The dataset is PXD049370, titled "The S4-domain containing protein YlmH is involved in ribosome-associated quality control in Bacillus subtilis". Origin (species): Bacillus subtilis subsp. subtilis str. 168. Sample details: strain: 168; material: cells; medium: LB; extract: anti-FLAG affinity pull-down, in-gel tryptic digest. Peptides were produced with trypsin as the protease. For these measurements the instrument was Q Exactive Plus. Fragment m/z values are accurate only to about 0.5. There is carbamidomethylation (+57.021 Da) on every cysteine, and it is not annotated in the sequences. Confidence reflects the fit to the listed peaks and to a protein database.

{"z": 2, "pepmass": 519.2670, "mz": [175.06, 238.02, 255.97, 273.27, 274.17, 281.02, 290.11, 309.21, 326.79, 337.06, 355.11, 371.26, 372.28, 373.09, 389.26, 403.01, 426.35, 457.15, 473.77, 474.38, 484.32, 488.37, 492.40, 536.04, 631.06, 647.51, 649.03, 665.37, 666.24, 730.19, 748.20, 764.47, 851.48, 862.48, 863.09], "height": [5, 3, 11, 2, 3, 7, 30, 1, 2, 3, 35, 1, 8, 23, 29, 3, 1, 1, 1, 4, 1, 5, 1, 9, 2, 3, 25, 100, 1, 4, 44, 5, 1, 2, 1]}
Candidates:
#1 [Formyl]-GTSVYLVDR [very likely]
PTMs: formylation on the N-terminus | Monoisotopic mass: 1036.5189 Da | Precursor mass error: +0.5 ppm | Backbone bonds with an ion: 6 of 8 | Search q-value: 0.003 | Neutral mass: 1036.519 Da
Fragment assignments:
175.06,y1
290.11,y2
389.26,y3
665.37,y5
764.47,y6
274.17,b3
373.09,b4
536.04,b5
649.03,b6
748.20,b7
372.28,y3-NH3
255.97,b3-H2O
355.11,b4-H2O
730.19,b7-H2O
666.24,y5 isotope